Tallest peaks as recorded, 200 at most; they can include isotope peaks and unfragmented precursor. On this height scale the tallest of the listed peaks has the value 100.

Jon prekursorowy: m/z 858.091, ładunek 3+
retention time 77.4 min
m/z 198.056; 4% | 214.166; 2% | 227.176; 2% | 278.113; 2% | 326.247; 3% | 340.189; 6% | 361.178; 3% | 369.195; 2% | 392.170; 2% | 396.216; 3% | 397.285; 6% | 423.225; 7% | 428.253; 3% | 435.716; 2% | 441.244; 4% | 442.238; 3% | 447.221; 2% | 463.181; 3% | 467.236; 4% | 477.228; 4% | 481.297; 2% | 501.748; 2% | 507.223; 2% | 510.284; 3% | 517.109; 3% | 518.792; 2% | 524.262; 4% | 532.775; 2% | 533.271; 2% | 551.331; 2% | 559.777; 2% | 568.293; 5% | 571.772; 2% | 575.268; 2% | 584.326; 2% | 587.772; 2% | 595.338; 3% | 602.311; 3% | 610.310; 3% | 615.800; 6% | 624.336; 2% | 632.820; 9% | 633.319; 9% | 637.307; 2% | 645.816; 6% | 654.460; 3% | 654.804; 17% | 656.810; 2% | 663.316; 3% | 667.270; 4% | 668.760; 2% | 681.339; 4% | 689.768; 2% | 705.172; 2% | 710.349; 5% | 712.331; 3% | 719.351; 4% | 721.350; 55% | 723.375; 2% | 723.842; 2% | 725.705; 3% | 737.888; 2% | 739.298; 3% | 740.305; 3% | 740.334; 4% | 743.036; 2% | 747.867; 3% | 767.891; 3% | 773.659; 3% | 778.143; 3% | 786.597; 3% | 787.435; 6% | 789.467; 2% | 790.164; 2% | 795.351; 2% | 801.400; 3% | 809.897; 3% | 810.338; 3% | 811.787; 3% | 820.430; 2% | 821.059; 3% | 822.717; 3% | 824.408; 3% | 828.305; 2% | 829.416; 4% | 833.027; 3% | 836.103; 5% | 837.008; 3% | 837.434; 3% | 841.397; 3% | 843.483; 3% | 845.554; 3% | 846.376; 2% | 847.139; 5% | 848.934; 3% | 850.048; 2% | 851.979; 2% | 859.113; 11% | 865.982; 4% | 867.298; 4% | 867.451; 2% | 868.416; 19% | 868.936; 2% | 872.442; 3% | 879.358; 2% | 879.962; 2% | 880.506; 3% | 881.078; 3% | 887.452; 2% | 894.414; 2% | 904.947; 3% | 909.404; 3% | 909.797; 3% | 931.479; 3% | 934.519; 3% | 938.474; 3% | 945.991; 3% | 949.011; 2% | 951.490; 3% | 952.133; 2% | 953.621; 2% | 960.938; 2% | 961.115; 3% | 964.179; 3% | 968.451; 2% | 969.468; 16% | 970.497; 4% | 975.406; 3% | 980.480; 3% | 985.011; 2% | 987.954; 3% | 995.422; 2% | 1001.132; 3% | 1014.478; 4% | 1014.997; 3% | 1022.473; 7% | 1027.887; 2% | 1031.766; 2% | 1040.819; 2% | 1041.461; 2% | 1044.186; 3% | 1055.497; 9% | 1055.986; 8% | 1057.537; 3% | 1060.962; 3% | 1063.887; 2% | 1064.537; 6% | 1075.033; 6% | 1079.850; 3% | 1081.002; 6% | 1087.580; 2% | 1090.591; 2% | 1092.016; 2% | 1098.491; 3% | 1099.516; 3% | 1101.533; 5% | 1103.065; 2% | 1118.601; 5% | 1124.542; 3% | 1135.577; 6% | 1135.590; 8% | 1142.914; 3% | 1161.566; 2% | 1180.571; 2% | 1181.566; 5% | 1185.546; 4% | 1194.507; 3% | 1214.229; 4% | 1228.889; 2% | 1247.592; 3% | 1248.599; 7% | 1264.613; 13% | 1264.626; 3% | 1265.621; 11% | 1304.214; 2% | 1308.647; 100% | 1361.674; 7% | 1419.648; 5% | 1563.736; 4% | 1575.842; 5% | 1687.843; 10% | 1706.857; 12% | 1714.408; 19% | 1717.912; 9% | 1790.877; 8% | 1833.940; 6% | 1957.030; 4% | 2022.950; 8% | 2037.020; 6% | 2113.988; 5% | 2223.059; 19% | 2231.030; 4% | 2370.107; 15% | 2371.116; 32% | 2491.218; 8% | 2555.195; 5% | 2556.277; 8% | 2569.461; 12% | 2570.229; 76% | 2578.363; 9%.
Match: VILAEFNYNAEPLETFPFDQSK - very strong
Mods: none | Calculated mass: 2571.2533 Da | Share of listed intensity explained: 26% | Bond coverage: 13 of 21 | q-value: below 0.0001 | Neutral mass: 2571.251 Da
Peak annotations:
326.247,b3
340.189,int EPL
361.178,y6++
397.285,b4
477.228,y4
507.223,int FPFD
645.816,y11-H2O++
710.349,y12-H2O++
719.351,y12++
721.350,y6
787.435,b7
868.416,y7
969.468,y8
1064.537,b9
1098.491,y9
1135.577,b10
1180.571,y20++
1247.592,b11-NH3
1264.626,b11
1308.647,y11
1361.674,b12
1687.843,b15-NH3
1833.940,b16-H2O

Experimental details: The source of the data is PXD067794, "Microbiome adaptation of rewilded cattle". The sample originates from Bos taurus. enzyme=trypsin. Acquired on timsTOF Pro.